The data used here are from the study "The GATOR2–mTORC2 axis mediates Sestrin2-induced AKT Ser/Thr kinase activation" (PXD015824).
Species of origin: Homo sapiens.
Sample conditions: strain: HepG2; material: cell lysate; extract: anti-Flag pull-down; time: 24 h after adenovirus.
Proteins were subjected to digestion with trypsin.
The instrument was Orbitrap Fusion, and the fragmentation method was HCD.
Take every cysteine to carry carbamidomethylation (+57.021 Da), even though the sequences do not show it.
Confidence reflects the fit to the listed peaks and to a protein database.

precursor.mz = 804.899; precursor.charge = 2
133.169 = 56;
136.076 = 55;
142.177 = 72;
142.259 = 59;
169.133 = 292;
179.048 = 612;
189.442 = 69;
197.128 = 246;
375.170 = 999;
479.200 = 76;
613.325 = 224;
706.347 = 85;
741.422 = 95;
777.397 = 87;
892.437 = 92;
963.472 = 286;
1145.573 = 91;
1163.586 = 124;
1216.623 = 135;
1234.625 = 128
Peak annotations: {"y1 +C": 179.048, "y3 +PV": 375.170, "b6": 892.437, "b7 +A": 963.472, "b9 +VT": 1163.586, "b10 +A": 1234.625, "b9-H2O": 1145.573, "b10-H2O": 1216.623, "internal PV-CO": 169.133, "internal PV": 197.128, "Imm-Y": 136.076}
Best hit: KVWYEWAVTAPVC
Confidence in the match: confident
Also possible: -
Mods: only the fixed ones
Molecular formula: C77H109N17O19S
Backbone bonds with an ion: 5 of 12
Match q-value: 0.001
Protein's organism: Homo sapiens
Residues whose order the peaks leave open: K1-W6, V8-T9, P11-V12